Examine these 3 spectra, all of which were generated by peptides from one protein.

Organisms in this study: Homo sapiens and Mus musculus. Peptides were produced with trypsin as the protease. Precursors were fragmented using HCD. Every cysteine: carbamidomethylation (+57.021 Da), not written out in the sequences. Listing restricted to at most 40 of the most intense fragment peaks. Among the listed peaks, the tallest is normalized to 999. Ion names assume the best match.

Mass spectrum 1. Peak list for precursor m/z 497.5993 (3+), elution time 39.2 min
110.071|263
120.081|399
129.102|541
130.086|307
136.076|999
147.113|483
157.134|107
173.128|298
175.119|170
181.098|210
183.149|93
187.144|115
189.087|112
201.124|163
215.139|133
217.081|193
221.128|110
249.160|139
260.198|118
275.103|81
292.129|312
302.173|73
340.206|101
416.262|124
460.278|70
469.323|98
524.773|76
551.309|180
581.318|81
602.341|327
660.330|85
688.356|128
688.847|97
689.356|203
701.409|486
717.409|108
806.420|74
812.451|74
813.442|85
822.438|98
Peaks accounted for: 147.113 (y1 +K), 260.198 (y2 +L), 460.278 (y4 +EA), 524.773 (y8^2), 581.318 (y9^2 +L), 689.356 (y11^2 +SE), 201.124 (b2 +LS), 813.442 (b7), 129.102 (y1-18), 130.086 (y1-17), 660.330 (y5-18), 173.128 (a2), 302.173 (a3)
Peptide: LSELNQKW(+31.99)EALK
Confidence: fairly confident, 90%
Not ruled out: -

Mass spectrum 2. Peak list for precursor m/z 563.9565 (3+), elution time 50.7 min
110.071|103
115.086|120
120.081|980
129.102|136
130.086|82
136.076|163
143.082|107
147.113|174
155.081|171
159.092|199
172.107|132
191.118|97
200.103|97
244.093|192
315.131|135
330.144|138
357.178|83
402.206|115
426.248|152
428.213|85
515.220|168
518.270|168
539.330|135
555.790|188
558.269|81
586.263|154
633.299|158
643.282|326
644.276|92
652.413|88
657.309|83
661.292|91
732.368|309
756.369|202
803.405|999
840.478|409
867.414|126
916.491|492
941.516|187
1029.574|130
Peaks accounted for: 147.113 (y1 +K), 518.270 (y4 +HYA), 633.299 (y5 +D), 732.368 (y6 +V), 803.405 (y7 +A), 402.206 (y7^2), 916.491 (y8 +I), 1029.574 (y9 +L), 200.103 (b2 +QA), 661.292 (b6), 129.102 (y1-18), 130.086 (y1-17), 330.144 (b3-17), 515.220 (b5-18), 643.282 (b6-18), 756.369 (b7-18), 172.107 (a2), 244.093 (int. DQ), 315.131 (int. ADQ), 357.178 (int. DQL), 428.213 (int. ADQL), 110.071 (H immonium), 120.081 (F immonium), 136.076 (Y immonium)
Peptide: QAFADQLIAVDHYAK
Confidence: confident, 99%
Not ruled out: -

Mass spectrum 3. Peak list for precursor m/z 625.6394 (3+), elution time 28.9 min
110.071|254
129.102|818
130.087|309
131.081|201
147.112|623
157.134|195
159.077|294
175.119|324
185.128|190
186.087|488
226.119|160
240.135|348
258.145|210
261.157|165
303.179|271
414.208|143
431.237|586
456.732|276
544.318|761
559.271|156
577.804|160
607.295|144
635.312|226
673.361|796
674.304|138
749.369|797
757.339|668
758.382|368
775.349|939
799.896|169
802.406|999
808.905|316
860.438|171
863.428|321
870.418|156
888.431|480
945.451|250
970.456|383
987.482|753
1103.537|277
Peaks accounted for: 175.119 (y1 +R), 303.179 (y2 +Q), 431.237 (y3 +Q), 544.318 (y4 +I), 673.361 (y5 +E), 802.406 (y6 +E), 987.482 (y8 +GQ), 559.271 (b5), 674.304 (b6 +N(+0.98)), 775.349 (b7 +T), 888.431 (b8 +I), 945.451 (b9 +G), 414.208 (y3-17), 456.732 (y7-18^2), 970.456 (y8-17), 757.339 (b7-18), 870.418 (b8-18), 860.438 (a8), 186.087 (int. GQ)
Peptide: KLSDDN(+0.98)TIGQEEIQQR
Confidence: confident, 98%
Not ruled out: -

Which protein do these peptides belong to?
Spectrin alpha chain, non-erythrocytic 1 (Sptan1, P16546, Mus musculus).